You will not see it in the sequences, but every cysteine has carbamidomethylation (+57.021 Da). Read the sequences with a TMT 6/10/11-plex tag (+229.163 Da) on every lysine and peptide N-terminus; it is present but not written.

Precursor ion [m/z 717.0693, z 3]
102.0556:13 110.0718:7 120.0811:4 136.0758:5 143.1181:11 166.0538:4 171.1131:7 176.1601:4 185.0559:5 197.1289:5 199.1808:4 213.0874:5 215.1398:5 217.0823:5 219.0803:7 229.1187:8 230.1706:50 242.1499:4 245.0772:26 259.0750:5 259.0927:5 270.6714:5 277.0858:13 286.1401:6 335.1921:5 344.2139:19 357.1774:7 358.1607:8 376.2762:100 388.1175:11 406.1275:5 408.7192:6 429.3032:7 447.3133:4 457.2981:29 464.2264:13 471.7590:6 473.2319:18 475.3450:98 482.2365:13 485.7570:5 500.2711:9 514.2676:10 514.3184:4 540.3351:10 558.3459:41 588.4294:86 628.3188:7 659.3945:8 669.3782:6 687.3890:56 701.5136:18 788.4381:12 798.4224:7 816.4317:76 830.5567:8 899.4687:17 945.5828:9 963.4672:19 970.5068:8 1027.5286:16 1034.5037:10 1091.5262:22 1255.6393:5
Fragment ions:
mz,ion
102.06,immonium E
143.12,GL-CO internal
171.11,GL internal
197.13,LT-H2O internal
215.14,LT internal
217.08,DE-CO internal
219.08,M[+15.9949]A internal
229.12,LD internal
230.17,whole tag
242.15,AGL internal
245.08,DE internal
259.08,EM[+15.9949]-H2O internal
259.09,EE internal
277.09,EM[+15.9949] internal
286.14,GLD internal
344.21,b1
357.18,AGLD internal
358.16,LDE internal
376.28,y1
388.12,EEM[+15.9949]-H2O internal
406.13,EEM[+15.9949] internal
429.30,a2
457.30,b2
475.35,y2
540.34,b3-H2O
558.35,b3
588.43,y3
659.39,a4
669.38,b4-H2O
687.39,b4
701.51,y4
788.44,a5
798.42,b5-H2O
816.43,b5
830.56,y5
899.47,b6-CH4SO
945.58,y6
963.47,b6
970.51,b7-CH4SO
1027.53,b8-CH4SO
1034.50,b7
1091.53,b8
1255.64,b10-CH4SO
Best match: NLTEEM[+15.9949]AGLDEIIVK (confidence 99%)
Precursor error: +5.0 ppm
Share of listed intensity explained: 86%
Bond coverage: 14 of 14
Source protein: Myosin-7 (Myh7, Q91Z83)
Observed mass: 2148.186 Da
Order taken from the database: none

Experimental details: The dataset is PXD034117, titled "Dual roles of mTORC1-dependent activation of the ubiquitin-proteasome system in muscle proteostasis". organism=Mus musculus. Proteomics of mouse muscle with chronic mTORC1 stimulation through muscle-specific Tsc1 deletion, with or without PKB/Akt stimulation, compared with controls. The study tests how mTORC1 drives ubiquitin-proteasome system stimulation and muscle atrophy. Sample conditions: material: skeletal muscle. enzyme=trypsin. Instrument of acquisition: Q Exactive HF.